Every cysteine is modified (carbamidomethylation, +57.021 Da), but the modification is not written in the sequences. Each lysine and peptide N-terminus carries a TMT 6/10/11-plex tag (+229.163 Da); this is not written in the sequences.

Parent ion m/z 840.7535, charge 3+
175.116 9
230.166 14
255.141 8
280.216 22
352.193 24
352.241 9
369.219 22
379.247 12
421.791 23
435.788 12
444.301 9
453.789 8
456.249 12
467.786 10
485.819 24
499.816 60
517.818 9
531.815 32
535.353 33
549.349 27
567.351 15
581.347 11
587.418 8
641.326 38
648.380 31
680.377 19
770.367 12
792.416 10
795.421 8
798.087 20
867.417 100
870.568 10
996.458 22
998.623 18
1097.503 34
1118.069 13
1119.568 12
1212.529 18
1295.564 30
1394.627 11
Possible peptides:
* KM(+15.99)SLQVM(+15.99)DTEPEGQSPPR	confident, 99%
Theoretical neutral mass: 2519.2766 Da
Intensity explained: 54%
Bond coverage: 13 of 17
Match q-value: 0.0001
Protein: Phospholipid phosphatase-related protein type 4 (Plppr4, Q7TME0)
Position in protein: 460-477
Order not fixed by the main ion series: M2-L4, G13-Q14
Assignments:
175.116: y1
230.166: intact tag
255.141: y2-NH3
352.193: y3-NH3
369.219: y3
456.249: y4
467.786: b4(2+)
531.815: b5(2+)
581.347: b6(2+)
587.418: b1
641.326: y6
770.367: y7
867.417: y8
870.568: b4-CH4SO
996.458: y9
998.623: b5-CH4SO
1097.503: y10
1212.529: y11
1295.564: y12-CH4SO
1394.627: y13-CH4SO

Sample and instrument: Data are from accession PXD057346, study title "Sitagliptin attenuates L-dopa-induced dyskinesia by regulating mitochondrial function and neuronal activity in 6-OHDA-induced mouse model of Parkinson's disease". The sample was prepared from Mus musculus. enzyme=trypsin. Acquired on Orbitrap Exploris 240 with HCD.